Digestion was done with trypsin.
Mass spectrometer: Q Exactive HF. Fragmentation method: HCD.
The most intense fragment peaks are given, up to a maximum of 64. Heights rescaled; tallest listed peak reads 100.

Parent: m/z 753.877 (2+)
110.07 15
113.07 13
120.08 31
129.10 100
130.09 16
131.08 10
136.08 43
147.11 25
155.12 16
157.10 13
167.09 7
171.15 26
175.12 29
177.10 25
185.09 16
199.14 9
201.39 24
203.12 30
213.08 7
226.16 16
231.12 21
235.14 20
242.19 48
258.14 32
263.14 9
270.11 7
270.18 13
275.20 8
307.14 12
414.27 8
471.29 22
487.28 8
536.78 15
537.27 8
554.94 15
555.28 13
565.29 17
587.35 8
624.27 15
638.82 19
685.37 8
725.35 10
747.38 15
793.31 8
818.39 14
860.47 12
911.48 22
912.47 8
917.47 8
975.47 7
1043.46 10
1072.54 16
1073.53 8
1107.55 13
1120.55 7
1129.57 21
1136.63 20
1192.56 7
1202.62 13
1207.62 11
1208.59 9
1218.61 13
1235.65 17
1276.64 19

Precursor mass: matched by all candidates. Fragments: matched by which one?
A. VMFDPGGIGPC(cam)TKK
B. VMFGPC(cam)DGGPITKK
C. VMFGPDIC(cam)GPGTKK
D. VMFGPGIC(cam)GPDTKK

(C)

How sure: high, 99%
Ions assigned:
  129.10 y1-18
  120.08 imm. F
  203.12 a2
  147.11 y1
  1129.57 y11
  231.12 b2
  1276.64 y12
  638.82 y12^2
  565.29 y11^2
  1072.54 y10
  130.09 y1-17
  747.38 y7
  536.78 y10^2
  860.47 y8
  275.20 y2
  587.35 y6